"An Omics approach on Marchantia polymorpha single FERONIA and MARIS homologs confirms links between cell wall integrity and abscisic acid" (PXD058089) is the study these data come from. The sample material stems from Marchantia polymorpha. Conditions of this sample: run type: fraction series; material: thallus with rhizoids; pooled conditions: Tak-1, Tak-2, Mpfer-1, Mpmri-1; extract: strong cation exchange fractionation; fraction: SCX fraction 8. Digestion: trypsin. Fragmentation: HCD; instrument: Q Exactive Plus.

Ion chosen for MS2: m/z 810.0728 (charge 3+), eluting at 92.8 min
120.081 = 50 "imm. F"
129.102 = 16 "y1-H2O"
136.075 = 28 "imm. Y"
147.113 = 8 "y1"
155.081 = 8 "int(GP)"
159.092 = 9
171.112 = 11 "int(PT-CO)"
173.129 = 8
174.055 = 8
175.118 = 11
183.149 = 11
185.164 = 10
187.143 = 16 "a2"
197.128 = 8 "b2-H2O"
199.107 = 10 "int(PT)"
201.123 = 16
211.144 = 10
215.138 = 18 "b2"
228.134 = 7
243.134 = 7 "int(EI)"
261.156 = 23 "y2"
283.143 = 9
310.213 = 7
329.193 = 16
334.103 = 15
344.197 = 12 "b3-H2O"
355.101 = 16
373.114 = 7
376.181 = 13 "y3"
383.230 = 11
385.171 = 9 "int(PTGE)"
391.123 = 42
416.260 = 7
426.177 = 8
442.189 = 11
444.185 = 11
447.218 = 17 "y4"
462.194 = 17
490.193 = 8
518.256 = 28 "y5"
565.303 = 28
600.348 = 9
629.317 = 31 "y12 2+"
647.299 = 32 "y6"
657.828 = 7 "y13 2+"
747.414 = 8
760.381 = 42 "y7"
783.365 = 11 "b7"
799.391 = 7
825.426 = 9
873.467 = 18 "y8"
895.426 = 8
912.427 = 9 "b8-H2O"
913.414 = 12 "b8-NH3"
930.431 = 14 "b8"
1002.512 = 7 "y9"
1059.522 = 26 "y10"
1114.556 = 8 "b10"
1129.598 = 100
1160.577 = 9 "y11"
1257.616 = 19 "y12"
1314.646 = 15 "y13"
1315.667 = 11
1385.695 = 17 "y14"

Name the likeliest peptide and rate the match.
ITFYGNSFIAGPTGEILEAADNK
Match probability: 0.99

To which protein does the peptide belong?
CN hydrolase domain-containing protein (AXG93_4461s1350, A0A176WS86), residues 302 to 324 (not unique: other genes encoding it, 1).

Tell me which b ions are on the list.
b2, b7, b8 and b10.

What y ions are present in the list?
y1, y2, y3, y4, y5, y6, y7, y8, y9, y10, y11, y12, y13 and y14.